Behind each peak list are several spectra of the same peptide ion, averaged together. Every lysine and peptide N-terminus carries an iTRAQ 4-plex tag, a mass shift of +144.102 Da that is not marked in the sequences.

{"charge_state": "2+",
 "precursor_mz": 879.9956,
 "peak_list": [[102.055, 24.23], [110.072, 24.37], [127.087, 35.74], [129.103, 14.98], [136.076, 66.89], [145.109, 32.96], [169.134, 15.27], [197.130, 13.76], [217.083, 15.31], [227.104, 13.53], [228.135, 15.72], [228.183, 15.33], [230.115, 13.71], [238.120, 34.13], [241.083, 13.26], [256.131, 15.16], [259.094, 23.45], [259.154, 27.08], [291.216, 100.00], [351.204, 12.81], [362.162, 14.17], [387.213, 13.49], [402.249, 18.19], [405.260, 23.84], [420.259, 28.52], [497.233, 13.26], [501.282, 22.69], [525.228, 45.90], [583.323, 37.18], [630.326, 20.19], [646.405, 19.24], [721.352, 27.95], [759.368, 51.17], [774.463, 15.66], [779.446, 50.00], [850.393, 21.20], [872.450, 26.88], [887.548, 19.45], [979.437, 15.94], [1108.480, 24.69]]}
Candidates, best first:
1. NLEEEIIQLQNK - 99%
Chemical formula: C71[13C]6H131N19[15N]2O25; Residues the ladder does not order: L2-E3, L9-Q10
What each peak is: y1 291.216; y2 405.260; y4 646.405; y5 774.463; y6 887.548; b1 259.154; b3 501.282; b4 630.326; b5 759.368; b6 872.450; immonium E 102.055; tag ion 145.109

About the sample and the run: Species sampled: Plasmodium falciparum. Peptide fragmentation: HCD.